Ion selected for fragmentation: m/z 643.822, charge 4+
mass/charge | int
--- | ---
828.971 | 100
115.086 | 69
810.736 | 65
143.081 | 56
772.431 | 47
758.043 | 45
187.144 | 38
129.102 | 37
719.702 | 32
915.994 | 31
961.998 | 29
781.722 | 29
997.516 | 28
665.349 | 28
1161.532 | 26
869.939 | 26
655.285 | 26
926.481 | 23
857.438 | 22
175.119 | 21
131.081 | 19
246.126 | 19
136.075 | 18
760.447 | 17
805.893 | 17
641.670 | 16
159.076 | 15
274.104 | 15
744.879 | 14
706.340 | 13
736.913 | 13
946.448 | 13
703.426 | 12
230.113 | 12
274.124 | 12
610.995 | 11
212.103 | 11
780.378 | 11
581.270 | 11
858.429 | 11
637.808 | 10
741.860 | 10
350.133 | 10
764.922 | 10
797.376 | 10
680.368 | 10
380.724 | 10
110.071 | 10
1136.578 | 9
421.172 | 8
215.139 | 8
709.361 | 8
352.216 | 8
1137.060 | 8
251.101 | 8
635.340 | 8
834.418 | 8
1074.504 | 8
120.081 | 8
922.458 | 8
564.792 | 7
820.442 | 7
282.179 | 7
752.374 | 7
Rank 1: AASADYAALKQAHISQYKSMFDR
Assignment confidence: 99%
Molecular formula: C113H174N32O35S; Theoretical neutral mass: 2571.2540 Da; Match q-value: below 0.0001; Observed mass: 2571.259 Da; Order not fixed by the main ion series: Y17-K18, S19-D22
Annotation:
110.071,immonium H
115.086,a2
120.081,immonium F
131.081,int AS-28
136.075,immonium Y
143.081,b2
159.076,int AS
175.119,y1
212.103,b3-18
230.113,b3
274.104,int SAD
350.133,int ADY
421.172,int ADYA
581.270,y9(2+)
637.808,y10(2+)
641.670,y16(3+)
655.285,y5
665.349,y17(3+)
706.340,y11(2+)
719.702,y18(3+)
741.860,y12(2+)
758.043,y19(3+)
781.722,y20(3+)
797.376,y13-17(2+)
805.893,y13(2+)
810.736,y21(3+)
834.418,y22(3+)
869.939,y14(2+)
926.481,y15(2+)
946.448,y7
961.998,y16(2+)
997.516,y17(2+)
1074.504,y8
1161.532,y9

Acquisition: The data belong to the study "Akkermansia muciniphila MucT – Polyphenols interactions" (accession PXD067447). The material is from Akkermansia muciniphila ATCC BAA-835. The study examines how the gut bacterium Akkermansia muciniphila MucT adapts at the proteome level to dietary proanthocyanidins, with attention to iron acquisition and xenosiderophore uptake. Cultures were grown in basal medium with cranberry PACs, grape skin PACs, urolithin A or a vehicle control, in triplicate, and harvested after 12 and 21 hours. Recorded for this sample: strain: MucT (ATCC BAA-835); material: cells; medium: basal medium; treatment: vehicle control; time: 21 h. enzyme=trypsin. How were the spectra acquired? On Orbitrap Exploris 480, using HCD.